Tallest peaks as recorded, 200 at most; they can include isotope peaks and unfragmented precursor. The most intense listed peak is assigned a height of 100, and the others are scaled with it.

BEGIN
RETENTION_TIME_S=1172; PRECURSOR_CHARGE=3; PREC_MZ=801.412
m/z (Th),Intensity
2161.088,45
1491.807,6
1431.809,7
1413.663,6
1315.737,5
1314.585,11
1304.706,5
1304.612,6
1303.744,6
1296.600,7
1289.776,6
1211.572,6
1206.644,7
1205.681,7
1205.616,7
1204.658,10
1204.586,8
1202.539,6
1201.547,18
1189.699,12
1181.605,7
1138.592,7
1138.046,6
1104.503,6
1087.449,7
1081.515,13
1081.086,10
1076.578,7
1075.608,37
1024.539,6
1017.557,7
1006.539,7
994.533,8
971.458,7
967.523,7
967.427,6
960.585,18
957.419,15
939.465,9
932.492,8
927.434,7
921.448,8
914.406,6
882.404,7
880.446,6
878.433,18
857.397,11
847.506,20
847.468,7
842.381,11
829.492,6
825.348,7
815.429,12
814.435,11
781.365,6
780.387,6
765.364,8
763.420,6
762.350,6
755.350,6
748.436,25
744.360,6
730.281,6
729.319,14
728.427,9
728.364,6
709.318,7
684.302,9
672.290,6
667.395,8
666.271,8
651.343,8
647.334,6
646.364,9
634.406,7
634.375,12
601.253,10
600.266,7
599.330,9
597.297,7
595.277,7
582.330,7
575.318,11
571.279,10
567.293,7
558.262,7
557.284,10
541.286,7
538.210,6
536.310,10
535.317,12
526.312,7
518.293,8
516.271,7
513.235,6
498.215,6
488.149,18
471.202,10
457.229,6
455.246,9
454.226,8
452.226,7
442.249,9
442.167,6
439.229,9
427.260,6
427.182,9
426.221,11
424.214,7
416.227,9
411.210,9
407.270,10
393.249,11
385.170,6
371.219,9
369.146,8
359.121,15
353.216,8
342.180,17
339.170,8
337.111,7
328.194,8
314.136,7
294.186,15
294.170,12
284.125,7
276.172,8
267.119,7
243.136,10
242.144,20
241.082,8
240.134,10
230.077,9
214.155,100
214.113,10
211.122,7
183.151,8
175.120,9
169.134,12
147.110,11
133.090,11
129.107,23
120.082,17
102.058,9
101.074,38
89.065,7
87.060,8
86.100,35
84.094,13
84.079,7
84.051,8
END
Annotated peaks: 147.110 = y1+ +K, 294.186 = y2+ +F, 407.270 = y3+ +I, 535.317 = y4+ +Q, 748.436 = y6+ +NV, 847.506 = y7+ +V, 960.585 = y8+ +L, 1075.608 = y9+ +D, 1204.658 = y10+ +E, 1303.744 = y11+ +V, 1431.809 = y12+ +K, 2161.088 = y18+, 600.266 = b5+, 729.319 = b6+ +E, 842.381 = b7+ +L, 276.172 = y2-H2O+, 518.293 = y4-NH3+, 339.170 = b3-NH3+, 825.348 = b7-NH3+, 1081.515 = b9-H2O+, 214.155 = a2+, 328.194 = a3+, 342.180 = int NVQ, 359.121 = int NDE, 457.229 = int VEDL, 84.079 = immonium K-NH3, 120.082 = immonium F
Peptide candidates:
1. [+57.0215]-ALNDEELEKVEDLVNVQIFK 70%

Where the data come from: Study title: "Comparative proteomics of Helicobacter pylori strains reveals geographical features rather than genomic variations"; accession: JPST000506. Conditions of this sample: organism: Helicobacter pylori. Proteolytic enzyme: trypsin.